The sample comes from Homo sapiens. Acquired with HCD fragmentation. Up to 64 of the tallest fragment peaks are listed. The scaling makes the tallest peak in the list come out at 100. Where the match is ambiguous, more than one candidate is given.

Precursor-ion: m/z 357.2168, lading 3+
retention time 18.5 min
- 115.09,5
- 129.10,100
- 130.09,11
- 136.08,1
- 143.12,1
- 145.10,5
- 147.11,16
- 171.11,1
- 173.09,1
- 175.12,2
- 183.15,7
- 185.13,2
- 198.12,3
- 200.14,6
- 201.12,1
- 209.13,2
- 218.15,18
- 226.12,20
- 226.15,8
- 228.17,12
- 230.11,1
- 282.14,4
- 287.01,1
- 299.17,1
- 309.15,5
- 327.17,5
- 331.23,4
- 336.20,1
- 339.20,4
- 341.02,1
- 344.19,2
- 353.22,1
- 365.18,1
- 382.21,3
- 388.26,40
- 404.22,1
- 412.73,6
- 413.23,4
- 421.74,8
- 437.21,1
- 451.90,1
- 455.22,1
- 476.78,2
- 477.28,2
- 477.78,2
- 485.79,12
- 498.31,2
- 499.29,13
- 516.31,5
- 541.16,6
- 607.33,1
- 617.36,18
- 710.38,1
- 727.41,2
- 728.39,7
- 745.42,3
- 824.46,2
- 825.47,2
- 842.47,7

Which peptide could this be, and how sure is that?
VKPQTQGLAK
Match probability: 0.99

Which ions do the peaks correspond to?
147.11 (y1); 218.15 (y2); 331.23 (y3); 388.26 (y4); 516.31 (y5); 617.36 (y6); 745.42 (y7); 842.47 (y8); 421.74 (y8 2+); 485.79 (y9 2+); 228.17 (b2); 129.10 (y1-H2O); 130.09 (y1-NH3); 200.14 (y2-H2O); 201.12 (y2-NH3); 499.29 (y5-NH3); 727.41 (y7-H2O); 728.39 (y7-NH3); 824.46 (y8-H2O); 412.73 (y8-H2O 2+); 413.23 (y8-NH3 2+); 476.78 (y9-H2O 2+); 143.12 (internal GL-CO); 171.11 (internal GL); 185.13 (internal LA); 198.12 (internal PQ-CO); 226.12 (internal PQ); 226.15 (internal KP); 230.11 (internal QT); 299.17 (internal QGL); 309.15 (internal PQT-H2O); 327.17 (internal PQT); 477.28 (y9-H2O 2+ 13C); 825.47 (y8-H2O 13C)

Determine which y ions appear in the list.
y1, y2, y3, y4, y5, y6, y7, y8 and y9.

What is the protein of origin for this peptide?
Tyrosine-protein kinase Yes (YES1, P07947), residues 258 to 267.